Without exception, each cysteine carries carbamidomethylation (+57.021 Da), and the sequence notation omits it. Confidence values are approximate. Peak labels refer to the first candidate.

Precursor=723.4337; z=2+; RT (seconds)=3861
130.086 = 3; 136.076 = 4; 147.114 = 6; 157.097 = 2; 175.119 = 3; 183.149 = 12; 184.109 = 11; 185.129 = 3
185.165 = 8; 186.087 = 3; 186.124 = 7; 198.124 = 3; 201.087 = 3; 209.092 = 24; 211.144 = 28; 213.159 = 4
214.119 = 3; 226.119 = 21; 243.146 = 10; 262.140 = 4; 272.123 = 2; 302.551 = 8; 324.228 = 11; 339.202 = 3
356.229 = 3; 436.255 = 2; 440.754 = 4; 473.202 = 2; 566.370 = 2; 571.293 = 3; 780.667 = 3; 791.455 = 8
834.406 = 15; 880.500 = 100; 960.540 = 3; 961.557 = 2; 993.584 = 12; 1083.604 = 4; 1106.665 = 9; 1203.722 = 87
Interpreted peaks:
175.119 y1 +R
571.293 y5
880.500 y8 +PVL
440.754 y8++
993.584 y9 +I
1106.665 y10 +I
1203.722 y11 +P
243.146 b2 +NK
566.370 b5 +PII
226.119 b2-NH3
436.255 b4-NH3
183.149 int. PI-CO
185.165 int. VL-CO
186.087 int. QG
211.144 int. PI
213.159 int. VL
324.228 int. PII
Candidates, best first:
- NKPIIPVLNPQGR: confident
Modifications: none | Elemental formula: C65H112N20O17 | Precursor error: +1.0 ppm | Explained intensity: 72% | Cleavages seen: 6 of 12 | From protein: Protein SIEVE ELEMENT OCCLUSION B (KK1_032016, A0A151RV10) | Order taken from the database: N1-K2, P6-L8, N9-G12

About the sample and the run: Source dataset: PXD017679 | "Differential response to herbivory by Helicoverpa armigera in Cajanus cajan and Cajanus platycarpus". Source organism: Cajanus cajan. Proteolysis: trypsin. Run on Q Exactive HF.